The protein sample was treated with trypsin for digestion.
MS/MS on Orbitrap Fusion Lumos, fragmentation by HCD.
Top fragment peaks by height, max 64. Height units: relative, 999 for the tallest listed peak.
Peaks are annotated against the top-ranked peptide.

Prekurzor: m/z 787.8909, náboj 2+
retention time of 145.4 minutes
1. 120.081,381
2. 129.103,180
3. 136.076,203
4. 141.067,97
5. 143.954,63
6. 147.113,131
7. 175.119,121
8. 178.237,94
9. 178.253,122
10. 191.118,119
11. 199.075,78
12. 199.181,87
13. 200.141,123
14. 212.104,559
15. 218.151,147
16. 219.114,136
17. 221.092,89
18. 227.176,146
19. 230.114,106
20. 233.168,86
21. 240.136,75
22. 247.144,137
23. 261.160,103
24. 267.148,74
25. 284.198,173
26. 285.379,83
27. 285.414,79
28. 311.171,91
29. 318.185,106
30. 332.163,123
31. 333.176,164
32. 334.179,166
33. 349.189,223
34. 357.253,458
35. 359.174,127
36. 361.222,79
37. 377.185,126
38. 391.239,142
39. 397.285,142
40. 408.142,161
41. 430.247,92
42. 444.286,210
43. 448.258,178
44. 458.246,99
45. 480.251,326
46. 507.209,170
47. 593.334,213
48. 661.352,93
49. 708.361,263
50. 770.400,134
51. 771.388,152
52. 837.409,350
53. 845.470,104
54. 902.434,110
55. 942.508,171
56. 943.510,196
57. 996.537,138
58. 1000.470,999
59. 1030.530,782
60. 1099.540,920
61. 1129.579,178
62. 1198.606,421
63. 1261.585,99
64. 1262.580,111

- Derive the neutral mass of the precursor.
  1573.767 Da, found by subtracting 1.00728 from the m/z and multiplying the difference by 2.

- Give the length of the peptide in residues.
  Residue count: 14.

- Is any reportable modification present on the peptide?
  None.

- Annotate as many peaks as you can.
  1000.470 y8, 1099.540 y9, 212.104 b3-H2O, 1198.606 y10, 120.081 imm(F), 837.409 y7, 480.251 y4, 708.361 y6, 349.189 a4, 593.334 y5, 136.076 imm(Y), 129.103 y1-H2O, 507.209 internal VYED, 333.176 y3, 408.142 internal YED, 218.151 y2, 247.144 internal FV, 219.114 internal AF, 147.113 y1, 359.174 b4-H2O, 377.185 b4, 200.141 y2-H2O, 191.118 internal AF-CO, 318.185 internal AFV, 230.114 b3, 261.160 internal IF, 458.246 b5-H2O, 141.067 b2-H2O, 233.168 internal IF-CO

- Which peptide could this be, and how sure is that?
  #1 GTAFVVYEDIFDAK (confident)